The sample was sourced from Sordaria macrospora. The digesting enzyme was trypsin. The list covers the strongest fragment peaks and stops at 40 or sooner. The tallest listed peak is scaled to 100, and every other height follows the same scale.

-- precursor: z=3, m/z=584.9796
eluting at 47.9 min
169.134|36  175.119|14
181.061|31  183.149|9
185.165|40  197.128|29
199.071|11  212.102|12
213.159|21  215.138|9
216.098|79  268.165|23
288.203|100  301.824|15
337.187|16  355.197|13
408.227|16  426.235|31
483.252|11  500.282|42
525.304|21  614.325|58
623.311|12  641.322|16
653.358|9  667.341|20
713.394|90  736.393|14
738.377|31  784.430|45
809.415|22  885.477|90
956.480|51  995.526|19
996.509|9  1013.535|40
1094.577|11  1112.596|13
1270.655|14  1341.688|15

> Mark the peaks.
175.119: y1 +R, 288.203: y2 +L, 500.282: y4 +PD, 614.325: y5 +N, 713.394: y6 +V, 784.430: y7 +A, 885.477: y8 +T, 1013.535: y9 +Q, 1112.596: y10 +V, 216.098: b2 +SQ, 483.252: b5 +PVA, 641.322: b7 +SA, 995.526: y9-H2O, 996.509: y9-NH3, 199.071: b2-NH3, 623.311: b7-H2O, 169.134: internal-PV-CO, 197.128: internal-PV, 212.102: internal-NP, 268.165: internal-PVA, 355.197: internal-PVAS, 426.235: internal-PVASA, 525.304: internal-PVASAV

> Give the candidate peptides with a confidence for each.
SQPVASAVQTAVNPDLR [firm, 99%]
Likely interfering peptide: VIFAAGTFGSAK/2 at m/z 584.82, with 213.159: b2, 667.341: y7, 738.377: y8, 809.415: y9, 956.480: y10